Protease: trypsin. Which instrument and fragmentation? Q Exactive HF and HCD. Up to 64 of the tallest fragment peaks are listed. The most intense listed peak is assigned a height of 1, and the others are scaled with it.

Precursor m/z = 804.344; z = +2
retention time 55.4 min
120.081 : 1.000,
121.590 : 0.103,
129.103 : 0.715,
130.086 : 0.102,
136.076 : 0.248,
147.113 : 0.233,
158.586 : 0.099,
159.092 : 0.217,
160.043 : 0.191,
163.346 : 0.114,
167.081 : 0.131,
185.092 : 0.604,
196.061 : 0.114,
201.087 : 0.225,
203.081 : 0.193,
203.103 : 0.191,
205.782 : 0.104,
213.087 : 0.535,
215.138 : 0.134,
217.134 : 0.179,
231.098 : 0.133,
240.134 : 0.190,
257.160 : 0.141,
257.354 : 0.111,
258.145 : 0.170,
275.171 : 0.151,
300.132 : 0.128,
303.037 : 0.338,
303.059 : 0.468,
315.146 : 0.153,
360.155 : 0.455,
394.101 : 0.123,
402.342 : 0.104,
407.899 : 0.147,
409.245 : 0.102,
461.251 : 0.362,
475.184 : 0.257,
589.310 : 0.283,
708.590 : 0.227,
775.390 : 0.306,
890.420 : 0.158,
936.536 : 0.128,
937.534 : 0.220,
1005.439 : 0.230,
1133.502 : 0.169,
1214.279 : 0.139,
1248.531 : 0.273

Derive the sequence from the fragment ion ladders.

At charge 2+, a precursor m/z of 804.344 gives a neutral mass of 1606.673 Da.

From a start of water plus a proton (19.018), the y ions read from the C-terminal end:
y1 147.113: +128.095 = K
y2 275.171: +128.058 = Q
y3 461.251: +186.080 = W
y ion 589.310: +128.059 = possibly Q, or A + G (order not shown)
y ion 775.390: +186.080 = W
y ion 890.420: +115.030 = D
y ion 1005.439: +115.019 = D
y ion 1133.502: +128.063 = Q
y ion 1248.531: +115.029 = D
Last y ion to whole peptide (MH+): 359.15 = a gap (residues unknown)

Take a proton (1.007) as the start and read the b series from the N-terminus:
b2 213.087: +212.080 = possibly D + P (order not shown)
b3 360.155: +147.068 = F
b4 475.184: +115.029 = D

These steps get as far as [212.080]FDQDDW[128.059]WQK, leaving the gaps open.

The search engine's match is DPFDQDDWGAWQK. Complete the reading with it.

212.080: DP, 212.080 by calculation
128.059: GA, 128.059 by calculation
The whole peptide comes to 1606.669 Da, against 1606.673 measured.

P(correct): 99%
Peak labels: 120.081 is imm(F), 129.103 is y1-18, 185.092 is a2, 213.087 is b2, 360.155 is b3, 461.251 is y3, 775.390 is y6, 589.310 is y5, 1248.531 is y10, 475.184 is b4, 147.113 is y1, 1005.439 is y8, 159.092 is imm(W), 258.145 is y2-17, 1133.502 is y9, 890.420 is y7, 315.146 is internal WQ, 275.171 is y2, 257.160 is y2-18, 130.086 is y1-17